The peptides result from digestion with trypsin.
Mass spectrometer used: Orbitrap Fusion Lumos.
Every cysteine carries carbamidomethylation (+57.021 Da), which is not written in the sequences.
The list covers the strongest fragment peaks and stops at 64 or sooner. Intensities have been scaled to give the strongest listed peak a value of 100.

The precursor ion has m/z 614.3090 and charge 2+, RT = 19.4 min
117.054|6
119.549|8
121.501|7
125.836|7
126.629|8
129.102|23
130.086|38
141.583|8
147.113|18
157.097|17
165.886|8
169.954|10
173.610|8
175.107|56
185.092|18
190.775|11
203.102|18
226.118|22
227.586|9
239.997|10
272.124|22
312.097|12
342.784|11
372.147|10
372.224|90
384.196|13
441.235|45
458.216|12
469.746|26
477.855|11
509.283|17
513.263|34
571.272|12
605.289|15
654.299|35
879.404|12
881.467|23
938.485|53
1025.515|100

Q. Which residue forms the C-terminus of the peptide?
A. K, lysine.

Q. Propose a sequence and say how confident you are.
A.
- TTSGPQFHPQK, very high, 99%

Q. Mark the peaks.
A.
y1-H2O 129.102
y1-NH3 130.086
y1 147.113
a2 175.107
b2-H2O 185.092
b2 203.102
int. PQ 226.118
b3-H2O 272.124
y3 372.224
y6-NH3²⁺ 384.196
y7²⁺ 441.235
y8²⁺ 469.746
y4 509.283
y9²⁺ 513.263
y7 881.467
y8 938.485
y9 1025.515

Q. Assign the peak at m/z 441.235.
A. The m/z 441.235 peak is y7²⁺, meaning the last 7 residues (PQFHPQK), charge 2+.

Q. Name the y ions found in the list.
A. y1, y3, y4, y7, y8 and y9.

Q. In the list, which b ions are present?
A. b2.

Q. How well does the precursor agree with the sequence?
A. The m/z should be 614.3095 in theory, so the error is -0.8 ppm.